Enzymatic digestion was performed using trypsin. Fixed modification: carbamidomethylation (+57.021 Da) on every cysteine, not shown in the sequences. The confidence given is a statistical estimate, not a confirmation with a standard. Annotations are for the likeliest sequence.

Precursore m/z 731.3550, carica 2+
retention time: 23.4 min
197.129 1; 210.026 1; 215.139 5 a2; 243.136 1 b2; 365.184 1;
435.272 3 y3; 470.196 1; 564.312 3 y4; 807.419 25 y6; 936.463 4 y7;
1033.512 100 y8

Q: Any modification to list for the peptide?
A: No, none to report.

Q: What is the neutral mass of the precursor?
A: First m/z − 1.00728, then × 2: 1460.695 Da.

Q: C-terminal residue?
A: Arginine (R)

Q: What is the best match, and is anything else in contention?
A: ELADPEGWELFR - confident

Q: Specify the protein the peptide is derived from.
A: p97 protein (BN1205_055600, B9QIN9, Toxoplasma gondii), residues 442 to 453.

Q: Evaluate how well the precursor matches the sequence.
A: The computed m/z is 731.3541; the error is therefore +1.3 ppm.

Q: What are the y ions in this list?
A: y3, y4, y6, y7 and y8.

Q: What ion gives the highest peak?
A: The ion at m/z 1033.512 is y8, corresponding to the last 8 residues (PEGWELFR), charge 1+.